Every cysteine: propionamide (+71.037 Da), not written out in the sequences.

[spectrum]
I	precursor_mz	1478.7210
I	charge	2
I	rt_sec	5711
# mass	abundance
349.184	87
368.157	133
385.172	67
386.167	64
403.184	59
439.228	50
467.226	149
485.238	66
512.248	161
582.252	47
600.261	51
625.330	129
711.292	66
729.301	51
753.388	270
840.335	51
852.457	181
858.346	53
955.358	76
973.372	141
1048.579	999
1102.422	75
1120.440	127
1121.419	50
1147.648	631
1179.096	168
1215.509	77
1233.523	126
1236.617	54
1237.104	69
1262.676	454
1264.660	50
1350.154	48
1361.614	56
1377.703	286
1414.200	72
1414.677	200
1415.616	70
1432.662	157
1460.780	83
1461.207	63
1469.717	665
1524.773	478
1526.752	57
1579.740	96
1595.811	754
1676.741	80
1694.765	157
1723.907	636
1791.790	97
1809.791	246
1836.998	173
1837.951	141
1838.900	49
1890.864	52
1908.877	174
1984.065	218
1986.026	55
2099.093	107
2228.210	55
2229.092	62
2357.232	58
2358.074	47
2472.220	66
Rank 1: EGAGAVDEEDFIKAFDDVPVVQIYSSR - confident, 99%
Theoretical neutral mass: 2955.4138 Da
Protein match: CLIP-associating protein 1 (CLASP1, Q7Z460)
Protein's organism: Homo sapiens
Measured neutral mass: 2955.427 Da
Order taken from the database: G2-A3, G4-A5, P19-V20, S25-R27
Fragment matches: 349.184 y3, 368.157 b5-H2O, 386.167 b5, 467.226 b6-H2O, 485.238 b6, 512.248 y4, 582.252 b7-H2O, 600.261 b7, 625.330 y5, 711.292 b8-H2O, 729.301 b8, 753.388 y6, 840.335 b9-H2O, 852.457 y7, 858.346 b9, 955.358 b10-H2O, 973.372 b10, 1048.579 y9, 1102.422 b11-H2O, 1120.440 b11, 1147.648 y10, 1179.096 y20^2, 1215.509 b12-H2O, 1233.523 b12, 1236.617 y21^2, 1262.676 y11, 1350.154 y24^2, 1361.614 b13, 1377.703 y12, 1414.200 y26^2, 1415.616 b14-NH3, 1432.662 b14, 1469.717 precursor-H2O^2, 1524.773 y13, 1579.740 b15, 1595.811 y14, 1676.741 b16-H2O, 1694.765 b16, 1723.907 y15, 1791.790 b17-H2O, 1809.791 b17, 1836.998 y16, 1890.864 b18-H2O, 1908.877 b18, 1984.065 y17, 2099.093 y18, 2472.220 y21

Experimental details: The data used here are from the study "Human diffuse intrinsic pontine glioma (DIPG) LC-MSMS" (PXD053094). The origin of the sample is Homo sapiens. Sample details: material: anti-Flag immunoprecipitate from whole-cell lysate; extract: Flag affinity pull-down, SDS-PAGE gel bands. The proteins underwent trypsin digestion. Instrument: Q Exactive HF, HCD.